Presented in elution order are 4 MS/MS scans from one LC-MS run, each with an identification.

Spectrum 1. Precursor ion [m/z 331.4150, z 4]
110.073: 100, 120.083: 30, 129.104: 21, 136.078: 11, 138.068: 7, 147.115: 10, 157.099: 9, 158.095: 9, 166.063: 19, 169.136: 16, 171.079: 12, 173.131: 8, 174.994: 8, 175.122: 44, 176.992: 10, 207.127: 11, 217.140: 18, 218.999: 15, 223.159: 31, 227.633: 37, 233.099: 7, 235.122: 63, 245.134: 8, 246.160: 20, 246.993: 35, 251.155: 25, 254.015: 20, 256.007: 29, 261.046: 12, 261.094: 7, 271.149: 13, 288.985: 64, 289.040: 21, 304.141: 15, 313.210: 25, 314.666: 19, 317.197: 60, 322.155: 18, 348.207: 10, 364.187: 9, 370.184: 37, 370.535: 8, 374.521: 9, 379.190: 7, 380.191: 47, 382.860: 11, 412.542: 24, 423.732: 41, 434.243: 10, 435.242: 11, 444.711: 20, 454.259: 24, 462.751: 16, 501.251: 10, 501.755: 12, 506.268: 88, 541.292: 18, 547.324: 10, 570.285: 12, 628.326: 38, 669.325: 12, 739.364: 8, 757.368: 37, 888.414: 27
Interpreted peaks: 110.073 [Imm-H] | 157.099 [a2] | 158.095 [y1-NH3] | 175.122 [y1] | 207.127 [internal PH-CO] | 217.140 [internal IM-CO] | 223.159 [internal HI-CO] | 227.633 [y4^2] | 233.099 [internal ME-CO] | 235.122 [internal PH] | 245.134 [internal IM] | 246.160 [y2] | 251.155 [internal HI] | 261.094 [internal ME] | 271.149 [y5^2] | 304.141 [b3-H2O] | 314.666 [y6^2] | 317.197 [y3] | 322.155 [b3] | 348.207 [internal PHI] | 370.184 [y7-H2O^2] | 379.190 [y7^2] | 380.191 [y10^3] | 412.542 [y11^3] | 435.242 [b4] | 444.711 [y8^2] | 454.259 [y4] | 501.251 [y9^2] | 501.755 [y9^2 13C] | 541.292 [y5] | 628.326 [y6] | 739.364 [y7-H2O] | 757.368 [y7] | 888.414 [y8]
Peptide call: SPHIMESSHAAR 99%
Backbone bonds with an ion: 11 of 11 | Source protein: Protein SERAC1 (SERAC1, Q96JX3) | Protein positions: 350-361

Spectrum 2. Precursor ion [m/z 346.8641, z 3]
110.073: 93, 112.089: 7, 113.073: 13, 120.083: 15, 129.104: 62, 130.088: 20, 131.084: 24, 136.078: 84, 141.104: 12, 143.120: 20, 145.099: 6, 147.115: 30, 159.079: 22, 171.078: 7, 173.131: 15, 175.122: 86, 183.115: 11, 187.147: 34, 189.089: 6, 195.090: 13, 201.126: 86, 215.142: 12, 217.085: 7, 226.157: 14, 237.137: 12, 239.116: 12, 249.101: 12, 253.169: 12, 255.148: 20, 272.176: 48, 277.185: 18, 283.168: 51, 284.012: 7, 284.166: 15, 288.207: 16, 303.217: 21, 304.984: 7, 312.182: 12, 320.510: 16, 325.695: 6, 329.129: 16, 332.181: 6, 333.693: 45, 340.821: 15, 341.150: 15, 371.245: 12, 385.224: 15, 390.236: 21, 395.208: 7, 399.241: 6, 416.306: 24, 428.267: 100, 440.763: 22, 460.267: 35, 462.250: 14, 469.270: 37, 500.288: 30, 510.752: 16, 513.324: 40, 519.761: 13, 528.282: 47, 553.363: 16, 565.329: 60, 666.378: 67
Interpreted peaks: 110.073 [Imm-H] | 112.089 [Imm-R-NH3] | 131.084 [a2] | 159.079 [b2] | 175.122 [y1] | 187.147 [internal TI-CO] | 195.090 [internal HG] | 215.142 [internal TI] | 239.116 [internal TH] | 255.148 [y2-NH3] | 272.176 [y2] | 283.168 [y5^2] | 333.693 [y6^2] | 371.245 [y3] | 390.236 [y7^2] | 395.208 [internal THGV] | 428.267 [y4] | 440.763 [y8^2] | 460.267 [y9-H2O^2] | 469.270 [y9^2] | 565.329 [y5] | 666.378 [y6]
Peptide call: TGTITHGVPR 99%
Backbone bonds with an ion: 9 of 9 | Source protein: Copper-transporting ATPase 2 (ATP7B, P35670) | Protein positions: 1029-1038

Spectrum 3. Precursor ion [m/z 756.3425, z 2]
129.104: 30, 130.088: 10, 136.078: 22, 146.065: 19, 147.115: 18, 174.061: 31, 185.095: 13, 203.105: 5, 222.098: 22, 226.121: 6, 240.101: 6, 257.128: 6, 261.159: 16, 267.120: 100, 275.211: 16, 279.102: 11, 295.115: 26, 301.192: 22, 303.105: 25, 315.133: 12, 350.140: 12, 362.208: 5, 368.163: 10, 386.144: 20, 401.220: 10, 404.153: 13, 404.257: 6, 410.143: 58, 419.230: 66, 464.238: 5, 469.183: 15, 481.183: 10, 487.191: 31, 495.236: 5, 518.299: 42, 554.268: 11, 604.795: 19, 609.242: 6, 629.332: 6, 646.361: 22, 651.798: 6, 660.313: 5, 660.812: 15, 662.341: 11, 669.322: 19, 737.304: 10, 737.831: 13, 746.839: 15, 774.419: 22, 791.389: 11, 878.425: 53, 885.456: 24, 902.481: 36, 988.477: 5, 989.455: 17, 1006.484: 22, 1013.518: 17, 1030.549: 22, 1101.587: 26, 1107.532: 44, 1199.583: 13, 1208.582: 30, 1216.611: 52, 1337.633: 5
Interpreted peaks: 129.104 [y1-H2O] | 130.088 [y1-NH3] | 136.078 [Imm-Y] | 147.115 [y1] | 257.128 [internal QQ] | 261.159 [y2] | 267.120 [a2] | 279.102 [internal YD] | 295.115 [b2] | 315.133 [internal DAQ] | 350.140 [internal YDA] | 362.208 [y3] | 401.220 [y4-H2O] | 410.143 [b3] | 419.230 [y4] | 481.183 [b4] | 518.299 [y5] | 609.242 [b5] | 629.332 [y6-NH3] | 646.361 [y6] | 737.304 [b6] | 774.419 [y7] | 885.456 [y8-NH3] | 902.481 [y8] | 1013.518 [y9-NH3] | 1030.549 [y9] | 1101.587 [y10] | 1199.583 [y11-NH3] | 1216.611 [y11]
Peptide call: MYDAQQQQVGTNK selected as M+1 90%
Backbone bonds with an ion: 11 of 12 | Source protein: Prolow-density lipoprotein receptor-related protein 1 (LRP1, Q07954) | Protein positions: 794-806

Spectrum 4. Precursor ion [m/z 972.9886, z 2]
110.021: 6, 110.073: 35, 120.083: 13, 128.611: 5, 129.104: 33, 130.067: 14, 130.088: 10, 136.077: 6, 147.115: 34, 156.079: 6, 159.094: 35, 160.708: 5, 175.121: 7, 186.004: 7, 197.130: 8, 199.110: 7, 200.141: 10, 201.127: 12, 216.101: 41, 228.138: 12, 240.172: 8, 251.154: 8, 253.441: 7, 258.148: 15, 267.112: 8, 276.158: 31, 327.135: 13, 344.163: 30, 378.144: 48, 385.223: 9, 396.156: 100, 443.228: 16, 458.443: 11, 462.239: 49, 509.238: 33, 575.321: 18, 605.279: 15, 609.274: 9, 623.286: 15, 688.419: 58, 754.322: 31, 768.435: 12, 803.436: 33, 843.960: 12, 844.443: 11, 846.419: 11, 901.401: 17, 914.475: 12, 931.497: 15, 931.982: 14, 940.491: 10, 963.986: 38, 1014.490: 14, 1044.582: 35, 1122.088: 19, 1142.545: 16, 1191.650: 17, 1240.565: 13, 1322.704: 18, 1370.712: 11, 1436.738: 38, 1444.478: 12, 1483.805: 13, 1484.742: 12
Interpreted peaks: 110.073 [Imm-H] | 120.083 [Imm-F] | 129.104 [y1-H2O] | 130.088 [y1-NH3] | 147.115 [y1] | 159.094 [Imm-W] | 200.141 [internal LN-CO] | 228.138 [internal LN] | 251.154 [internal HL] | 258.148 [y2-H2O] | 267.112 [internal EH] | 276.158 [y2] | 378.144 [b3-H2O] | 396.156 [b3] | 462.239 [y3] | 509.238 [b4] | 575.321 [y4] | 605.279 [b5-H2O] | 623.286 [b5] | 688.419 [y5] | 754.322 [b6] | 803.436 [y6] | 901.401 [b7] | 914.475 [y7-NH3] | 931.497 [y7] | 963.986 [precursor-H2O^2] | 1014.490 [b8] | 1044.582 [y8] | 1142.545 [b9] | 1191.650 [y9] | 1322.704 [y10] | 1436.738 [y11]
Peptide call: EEHLNMFIQN[+0.9840]LLWEK 99%
Backbone bonds with an ion: 12 of 14

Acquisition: Sample organism: Homo sapiens. The protein sample was treated with trypsin for digestion. Note that fragmentation was by HCD.